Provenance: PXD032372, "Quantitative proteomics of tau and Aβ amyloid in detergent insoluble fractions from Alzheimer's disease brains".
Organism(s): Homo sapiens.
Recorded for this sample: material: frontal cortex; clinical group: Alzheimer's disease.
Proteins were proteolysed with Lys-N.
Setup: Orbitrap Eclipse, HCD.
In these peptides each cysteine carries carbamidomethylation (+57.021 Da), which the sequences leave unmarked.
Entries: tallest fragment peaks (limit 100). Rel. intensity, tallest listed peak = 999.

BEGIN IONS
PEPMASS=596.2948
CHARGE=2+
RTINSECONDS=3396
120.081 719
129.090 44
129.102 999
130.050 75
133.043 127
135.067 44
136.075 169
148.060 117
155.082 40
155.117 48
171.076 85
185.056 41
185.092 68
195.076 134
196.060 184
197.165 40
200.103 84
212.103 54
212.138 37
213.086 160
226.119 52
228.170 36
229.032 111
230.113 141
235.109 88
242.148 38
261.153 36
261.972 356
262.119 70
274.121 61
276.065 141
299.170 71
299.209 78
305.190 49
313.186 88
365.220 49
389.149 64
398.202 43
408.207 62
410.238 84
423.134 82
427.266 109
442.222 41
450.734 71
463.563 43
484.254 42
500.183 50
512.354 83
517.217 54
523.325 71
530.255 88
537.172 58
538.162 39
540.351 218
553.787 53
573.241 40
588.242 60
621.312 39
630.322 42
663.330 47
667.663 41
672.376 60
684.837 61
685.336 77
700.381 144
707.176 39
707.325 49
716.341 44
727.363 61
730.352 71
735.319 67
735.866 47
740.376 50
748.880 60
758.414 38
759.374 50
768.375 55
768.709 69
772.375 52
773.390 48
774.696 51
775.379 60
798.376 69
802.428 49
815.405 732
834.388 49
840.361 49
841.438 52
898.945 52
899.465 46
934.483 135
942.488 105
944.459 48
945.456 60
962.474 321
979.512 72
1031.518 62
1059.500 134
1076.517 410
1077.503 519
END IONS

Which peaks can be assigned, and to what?
- y2, 230.113
- b2, 228.170
- b3, 299.209
- b4, 427.266
- b5, 540.351
- b6, 700.381
- b7, 815.405
- b7(2+), 408.207
- b8, 962.474
- b9, 1076.517
- y2-H2O, 212.103
- y2-NH3, 213.086
- b4-NH3, 410.238
- b5-NH3, 523.325
- b7-NH3, 798.376
- b8-H2O, 944.459
- b8-NH3, 945.456
- b9-NH3, 1059.500
- b9-NH3(2+), 530.255
- a5, 512.354
- a8, 934.483
- internal VAQ, 299.170
- internal AQL, 313.186
- internal LCD, 389.149
- internal CDF, 423.134
- internal CDFN, 537.172
- imm. F, 120.081
- imm. C(cam), 133.043

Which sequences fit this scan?
#1 KVAQLCDFNP (confidence 99%)